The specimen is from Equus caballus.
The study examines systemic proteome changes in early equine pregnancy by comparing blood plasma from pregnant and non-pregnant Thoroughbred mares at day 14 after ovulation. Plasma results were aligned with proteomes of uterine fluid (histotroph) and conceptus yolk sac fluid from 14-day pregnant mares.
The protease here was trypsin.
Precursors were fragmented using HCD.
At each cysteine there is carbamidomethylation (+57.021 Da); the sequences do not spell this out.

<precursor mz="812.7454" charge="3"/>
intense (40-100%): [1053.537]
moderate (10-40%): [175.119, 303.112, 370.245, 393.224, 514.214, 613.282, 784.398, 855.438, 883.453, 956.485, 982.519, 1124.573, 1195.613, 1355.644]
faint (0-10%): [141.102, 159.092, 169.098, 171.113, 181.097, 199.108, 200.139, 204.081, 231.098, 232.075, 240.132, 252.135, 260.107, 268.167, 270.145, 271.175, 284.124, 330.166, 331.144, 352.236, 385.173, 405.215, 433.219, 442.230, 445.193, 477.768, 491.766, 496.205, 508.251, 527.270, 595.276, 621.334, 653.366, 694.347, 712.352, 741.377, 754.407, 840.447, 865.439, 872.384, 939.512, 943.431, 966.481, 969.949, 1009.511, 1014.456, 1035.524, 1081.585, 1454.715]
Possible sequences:
#1 AAKVPADTEVVCAAPTAYIDFAR (confidence 99%)
Chemical formula: C108H170N28O34S | Calculated mass: 2435.2155 Da | Explained intensity: 91% | Backbone bonds with an ion: 17 of 22 | Species: Equus caballus | Precursor neutral mass: 2435.214 Da | Cleavage: one end was not made by the enzyme | Order taken from the database: A1-K3, P5-D7, F21-A22
What each peak is: 175.119 = y1 +R, 393.224 = y3 +FA, 508.251 = y4 +D, 621.334 = y5 +I, 784.398 = y6 +Y, 855.438 = y7 +A, 956.485 = y8 +T, 1053.537 = y9 +P, 527.270 = y9^2, 1124.573 = y10 +A, 1195.613 = y11 +A, 1355.644 = y12 +C, 1454.715 = y13 +V, 271.175 = b3 +AAK, 370.245 = b4 +V, 653.366 = b7 +PAD, 754.407 = b8 +T, 883.453 = b9 +E, 442.230 = b9^2, 982.519 = b10 +V, 491.766 = b10^2, 1081.585 = b11 +V, 1035.524 = y9-H2O, 352.236 = b4-H2O, 865.439 = b9-H2O, 433.219 = b9-H2O^2, 141.102 = internal PA-CO, 169.098 = internal PA, 171.113 = internal PT-CO, 181.097 = internal PT-H2O, 199.108 = internal PT, 200.139 = internal AK, 204.081 = internal CA-CO, 231.098 = internal TE, 232.075 = internal CA, 240.132 = internal AAP, 252.135 = internal APT-H2O, 260.107 = internal VC, 268.167 = internal VPA, 270.145 = internal APT, 284.124 = internal PAD, 303.112 = internal CAA, 330.166 = internal TEV, 331.144 = internal VCA, 385.173 = internal PADT, 445.193 = internal DTEV, 514.214 = internal PADTE, 613.282 = internal PADTEV